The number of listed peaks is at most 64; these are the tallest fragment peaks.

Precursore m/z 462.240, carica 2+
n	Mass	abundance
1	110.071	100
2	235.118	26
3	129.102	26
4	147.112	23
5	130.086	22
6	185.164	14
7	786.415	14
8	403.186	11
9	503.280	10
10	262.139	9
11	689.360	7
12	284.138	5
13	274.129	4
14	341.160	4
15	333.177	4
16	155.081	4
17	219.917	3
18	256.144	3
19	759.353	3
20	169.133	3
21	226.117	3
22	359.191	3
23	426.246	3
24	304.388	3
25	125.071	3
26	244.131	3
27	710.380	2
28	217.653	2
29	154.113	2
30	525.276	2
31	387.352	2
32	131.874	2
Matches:
1) HPWGIADK [confident]
Formula: C43H62N12O11; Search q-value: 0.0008; Order not fixed by the main ion series: G4-I5
Peak identities:
110.071 imm. H
129.102 y1-18
130.086 y1-17
147.112 y1
235.118 b2
244.131 y2-18
256.144 int(PW-28)
262.139 y2
284.138 int(PW)
333.177 y3
341.160 int(PWG)
403.186 b3-18
503.280 y5
689.360 y6
759.353 b7-18
786.415 y7

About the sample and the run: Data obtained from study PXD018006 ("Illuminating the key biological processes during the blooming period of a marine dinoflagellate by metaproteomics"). Source organism: Prorocentrum donghaiense. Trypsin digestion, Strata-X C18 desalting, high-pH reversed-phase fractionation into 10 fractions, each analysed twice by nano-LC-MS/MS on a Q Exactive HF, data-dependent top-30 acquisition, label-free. Sample conditions: material: cells (field phytoplankton); setting: coastal sea, dinoflagellate bloom area; extract: tryptic peptides, high-pH reversed-phase fraction. Protein cleavage by trypsin. Run on Q Exactive HF, fragmented with HCD.